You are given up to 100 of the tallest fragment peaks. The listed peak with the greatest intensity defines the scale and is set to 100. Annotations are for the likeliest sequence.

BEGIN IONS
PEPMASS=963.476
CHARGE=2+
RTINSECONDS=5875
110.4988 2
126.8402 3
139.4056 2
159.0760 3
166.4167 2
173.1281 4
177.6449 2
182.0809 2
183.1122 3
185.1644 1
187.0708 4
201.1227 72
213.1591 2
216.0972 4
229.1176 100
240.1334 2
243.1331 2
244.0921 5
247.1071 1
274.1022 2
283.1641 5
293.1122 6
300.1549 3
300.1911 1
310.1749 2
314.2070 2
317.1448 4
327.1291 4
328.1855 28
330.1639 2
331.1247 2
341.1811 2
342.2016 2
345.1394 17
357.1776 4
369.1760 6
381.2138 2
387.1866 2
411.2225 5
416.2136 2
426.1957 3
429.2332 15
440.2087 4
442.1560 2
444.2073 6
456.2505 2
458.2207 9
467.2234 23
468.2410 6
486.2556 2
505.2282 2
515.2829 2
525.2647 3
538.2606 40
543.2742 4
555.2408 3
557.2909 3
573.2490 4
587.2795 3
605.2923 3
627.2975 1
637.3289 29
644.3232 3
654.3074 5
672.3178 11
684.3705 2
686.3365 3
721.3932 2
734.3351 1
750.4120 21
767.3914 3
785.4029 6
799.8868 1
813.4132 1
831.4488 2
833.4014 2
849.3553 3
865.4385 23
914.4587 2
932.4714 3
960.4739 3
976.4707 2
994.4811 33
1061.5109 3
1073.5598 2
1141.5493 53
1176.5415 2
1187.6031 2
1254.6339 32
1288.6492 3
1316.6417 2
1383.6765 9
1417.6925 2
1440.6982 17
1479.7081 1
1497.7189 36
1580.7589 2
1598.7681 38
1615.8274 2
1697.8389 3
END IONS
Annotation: 182.0809: y1 +Y, 467.2234: y3 +RE, 538.2606: y4 +A, 637.3289: y5 +V, 750.4120: y6 +I, 865.4385: y7 +D, 994.4811: y8 +E, 1141.5493: y9 +F, 1254.6339: y10 +L, 1383.6765: y11 +E, 1440.6982: y12 +G, 1497.7189: y13 +G, 1598.7681: y14 +T, 799.8868: y14++, 1697.8389: y15 +V, 229.1176: b2 +DL, 328.1855: b3 +V, 429.2332: b4 +T, 486.2556: b5 +G, 543.2742: b6 +G, 672.3178: b7 +E, 785.4029: b8 +L, 932.4714: b9 +F, 1061.5109: b10 +E, 1176.5415: b11 +D, 1615.8274: b15, 293.1122: y2-H2O, 976.4707: y8-H2O, 1479.7081: y13-H2O, 1580.7589: y14-H2O, 310.1749: b3-H2O, 411.2225: b4-H2O, 468.2410: b5-H2O, 525.2647: b6-H2O, 654.3074: b7-H2O, 767.3914: b8-H2O, 914.4587: b9-H2O, 201.1227: a2, 300.1911: a3, 515.2829: a6, 644.3232: a7, 159.0760: TG internal, 185.1644: LV-CO internal, 187.0708: GE internal, 213.1591: LV internal, 216.0972: TGG internal, 243.1331: EL internal, 244.0921: GGE internal, 300.1549: GEL internal, 314.2070: LVT internal, 345.1394: TGGE internal, 357.1776: GGEL internal, 505.2282: LFED internal
Rank 1: DLVTGGELFEDIVAREY
Confidence: near certain
Modifications: none
Formula: C86H132N20O30
Monoisotopic mass: 1924.9418 Da
Intensity explained: 85%
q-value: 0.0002
Stretches of unproven order: D1-L2

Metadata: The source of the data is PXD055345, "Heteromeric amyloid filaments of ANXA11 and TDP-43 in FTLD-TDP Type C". The sample was obtained from Homo sapiens. Sample conditions: material: prefrontal cortex, sarkosyl-insoluble filament extract; clinical group: FTLD-TDP type C; extract: sarkosyl-insoluble, chymotrypsin digest; fraction: 2. Protease: chymotrypsin. Note that the data were acquired on Q Exactive Plus with HCD fragmentation.